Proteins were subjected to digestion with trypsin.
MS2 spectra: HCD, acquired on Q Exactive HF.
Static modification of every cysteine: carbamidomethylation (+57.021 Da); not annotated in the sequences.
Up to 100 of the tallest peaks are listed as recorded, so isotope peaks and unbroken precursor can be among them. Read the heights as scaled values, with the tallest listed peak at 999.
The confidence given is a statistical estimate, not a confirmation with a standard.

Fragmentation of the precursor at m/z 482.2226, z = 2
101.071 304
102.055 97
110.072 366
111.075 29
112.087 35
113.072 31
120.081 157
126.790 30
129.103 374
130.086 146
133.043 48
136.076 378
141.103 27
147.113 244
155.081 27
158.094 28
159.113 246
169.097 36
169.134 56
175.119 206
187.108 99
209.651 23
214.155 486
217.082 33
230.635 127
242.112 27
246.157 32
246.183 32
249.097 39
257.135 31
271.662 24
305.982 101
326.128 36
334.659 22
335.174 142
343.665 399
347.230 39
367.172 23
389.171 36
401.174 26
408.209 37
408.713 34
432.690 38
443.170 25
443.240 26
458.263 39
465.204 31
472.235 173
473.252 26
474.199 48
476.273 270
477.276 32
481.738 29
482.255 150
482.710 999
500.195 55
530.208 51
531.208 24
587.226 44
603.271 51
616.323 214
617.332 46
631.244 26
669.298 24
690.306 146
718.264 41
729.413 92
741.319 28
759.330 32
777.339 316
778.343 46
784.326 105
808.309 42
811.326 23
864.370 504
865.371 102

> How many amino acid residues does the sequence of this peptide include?
Length: 9 residues.

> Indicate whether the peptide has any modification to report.
No, there is none to report.

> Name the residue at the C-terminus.
The residue is lysine (K).

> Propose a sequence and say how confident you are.
#1 VSSSMHGMK 99%

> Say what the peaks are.
imm. H = 110.072; imm. H+i = 111.075; y(1)-18 = 129.103; y(1)-17 = 130.086; y(1) = 147.113; a(2) = 159.113; b(2)-18 = 169.097; b(2) = 187.108; internal-MHG = 326.128; y(3) = 335.174; y(7)(2+) = 389.171; y(8)(2+) = 432.690; internal-SSMH = 443.170; y(4) = 472.235; b(5)-18 = 474.199; y(5) = 603.271; y(6) = 690.306; y(7)-18 = 759.330; y(7) = 777.339; y(7)+i = 778.343; y(8) = 864.370; y(8)+i = 865.371

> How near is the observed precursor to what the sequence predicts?
The deviation from the calculated m/z of 482.2230 is -0.8 ppm.

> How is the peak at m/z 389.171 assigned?
Identity of m/z 389.171: y(7)(2+) - the last 7 residues (SSMHGMK), charge 2+.

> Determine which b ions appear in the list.
b2.

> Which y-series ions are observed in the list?
y1, y3, y4, y5, y6, y7 and y8.